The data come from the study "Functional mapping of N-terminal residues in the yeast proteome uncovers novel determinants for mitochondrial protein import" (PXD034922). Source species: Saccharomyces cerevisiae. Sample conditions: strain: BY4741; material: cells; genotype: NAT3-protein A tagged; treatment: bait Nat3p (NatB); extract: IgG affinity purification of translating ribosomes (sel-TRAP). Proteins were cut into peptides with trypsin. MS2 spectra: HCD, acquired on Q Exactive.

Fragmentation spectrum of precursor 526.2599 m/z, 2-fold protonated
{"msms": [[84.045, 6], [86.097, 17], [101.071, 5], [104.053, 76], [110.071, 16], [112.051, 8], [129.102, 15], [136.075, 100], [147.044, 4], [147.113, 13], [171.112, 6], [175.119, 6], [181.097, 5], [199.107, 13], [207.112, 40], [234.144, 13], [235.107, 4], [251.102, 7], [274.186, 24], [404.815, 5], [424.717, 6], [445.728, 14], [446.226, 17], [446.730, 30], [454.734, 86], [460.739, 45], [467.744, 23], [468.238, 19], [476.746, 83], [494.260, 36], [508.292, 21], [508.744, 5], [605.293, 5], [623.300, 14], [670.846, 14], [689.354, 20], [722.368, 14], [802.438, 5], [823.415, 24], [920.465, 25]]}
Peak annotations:
147.11	y1
234.14	y2
494.26	y4
623.30	y5
722.37	y6
823.42	y7
920.47	y8
460.74	y8++
129.10	y1-H2O
605.29	y5-H2O
171.11	internal PT-CO
181.10	internal PT-H2O
199.11	internal PT
251.10	internal YS
84.05	E-H2O immonium
104.05	M immonium
136.08	Y immonium
Rank 1: MPTVEPYSK, confident, 99%
Elemental formula: C47H74N10O15S
Theoretical neutral mass: 1050.5056 Da
Explained intensity: 47%
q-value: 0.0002
Taxon: Saccharomyces cerevisiae